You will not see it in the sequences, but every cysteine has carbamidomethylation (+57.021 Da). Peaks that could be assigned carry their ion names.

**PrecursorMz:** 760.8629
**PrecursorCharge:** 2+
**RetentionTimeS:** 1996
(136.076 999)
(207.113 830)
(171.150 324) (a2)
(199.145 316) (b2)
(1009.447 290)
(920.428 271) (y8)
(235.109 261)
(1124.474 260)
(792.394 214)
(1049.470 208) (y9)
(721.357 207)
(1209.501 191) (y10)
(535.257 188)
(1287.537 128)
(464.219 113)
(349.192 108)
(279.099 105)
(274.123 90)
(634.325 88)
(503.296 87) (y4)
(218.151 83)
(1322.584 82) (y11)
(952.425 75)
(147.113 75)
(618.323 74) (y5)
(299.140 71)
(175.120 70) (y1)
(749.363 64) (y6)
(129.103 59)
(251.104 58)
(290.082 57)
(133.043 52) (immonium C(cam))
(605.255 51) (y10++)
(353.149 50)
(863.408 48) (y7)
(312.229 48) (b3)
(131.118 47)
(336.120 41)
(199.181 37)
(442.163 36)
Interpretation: VVICEGNMDNTLR (0.99)
Modified residues: only the fixed ones
Calculated mass: 1519.7123 Da
Precursor mass error: -0.7 ppm
Matched intensity: 29%
Cleavages seen: 9 of 12
Observed mass: 1519.711 Da
Order not fixed by the main ion series: N10-L12

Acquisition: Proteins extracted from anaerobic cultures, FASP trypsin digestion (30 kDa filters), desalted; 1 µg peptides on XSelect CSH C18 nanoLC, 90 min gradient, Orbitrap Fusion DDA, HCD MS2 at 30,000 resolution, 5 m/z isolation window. Recorded for this sample: organism: mouse cecal microbiota; treatment: 100% U-13C glucose labelling; medium: deoxygenated M9 medium with 0.3 g/L sodium thioglycolate; setting: anaerobic incubation. Digestion was done with trypsin. Fragment spectra were generated by HCD and measured on Orbitrap Fusion Lumos.